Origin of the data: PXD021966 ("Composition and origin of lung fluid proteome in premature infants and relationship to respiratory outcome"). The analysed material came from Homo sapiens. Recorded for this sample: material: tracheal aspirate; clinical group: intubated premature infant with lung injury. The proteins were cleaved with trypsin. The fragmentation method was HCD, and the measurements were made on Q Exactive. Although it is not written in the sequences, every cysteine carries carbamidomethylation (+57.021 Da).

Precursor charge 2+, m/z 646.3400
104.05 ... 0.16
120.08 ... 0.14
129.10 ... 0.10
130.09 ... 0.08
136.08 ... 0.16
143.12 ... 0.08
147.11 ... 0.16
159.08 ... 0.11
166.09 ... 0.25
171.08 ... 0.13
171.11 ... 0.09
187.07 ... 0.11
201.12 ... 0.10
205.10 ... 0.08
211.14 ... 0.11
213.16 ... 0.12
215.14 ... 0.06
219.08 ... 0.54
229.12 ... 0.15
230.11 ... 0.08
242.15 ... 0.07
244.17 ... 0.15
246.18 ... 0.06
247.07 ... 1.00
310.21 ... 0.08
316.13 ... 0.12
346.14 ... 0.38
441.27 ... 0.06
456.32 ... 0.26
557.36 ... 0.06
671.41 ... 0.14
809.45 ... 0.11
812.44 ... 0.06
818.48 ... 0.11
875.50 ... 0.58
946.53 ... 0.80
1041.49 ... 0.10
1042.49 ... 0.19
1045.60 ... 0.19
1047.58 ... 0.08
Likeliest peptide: DMVAGFNTPLVK
ID confidence: 99%
Modifications: none
Calculated mass: 1290.6642 Da
Precursor error: +1.0 ppm
Backbone bonds with an ion: 9 of 11
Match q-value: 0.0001
Protein: BPI fold-containing family B member 1 (BPIFB1, Q8TDL5)
Organism: Homo sapiens
Neutral mass: 1290.665 Da
Order not fixed by the main ion series: D1-M2, P9-L10
Explained peaks:
104.05 ... 0.16 imm(M)
120.08 ... 0.14 imm(F)
129.10 ... 0.10 y1-H2O
130.09 ... 0.08 y1-NH3
136.08 ... 0.16 unassigned
143.12 ... 0.08 int(VA-CO)
147.11 ... 0.16 y1
159.08 ... 0.11 unassigned
166.09 ... 0.25 unassigned
171.08 ... 0.13 unassigned
171.11 ... 0.09 int(VA)
187.07 ... 0.11 unassigned
201.12 ... 0.10 unassigned
205.10 ... 0.08 int(GF)
211.14 ... 0.11 int(PL)
213.16 ... 0.12 int(LV)
215.14 ... 0.06 unassigned
219.08 ... 0.54 a2
229.12 ... 0.15 unassigned
230.11 ... 0.08 unassigned
242.15 ... 0.07 unassigned
244.17 ... 0.15 unassigned
246.18 ... 0.06 y2
247.07 ... 1.00 b2
310.21 ... 0.08 int(PLV)
316.13 ... 0.12 unassigned
346.14 ... 0.38 b3
441.27 ... 0.06 unassigned
456.32 ... 0.26 y4
557.36 ... 0.06 y5
671.41 ... 0.14 y6
809.45 ... 0.11 unassigned
812.44 ... 0.06 unassigned
818.48 ... 0.11 y7
875.50 ... 0.58 y8
946.53 ... 0.80 y9
1041.49 ... 0.10 unassigned
1042.49 ... 0.19 unassigned
1045.60 ... 0.19 y10
1047.58 ... 0.08 unassigned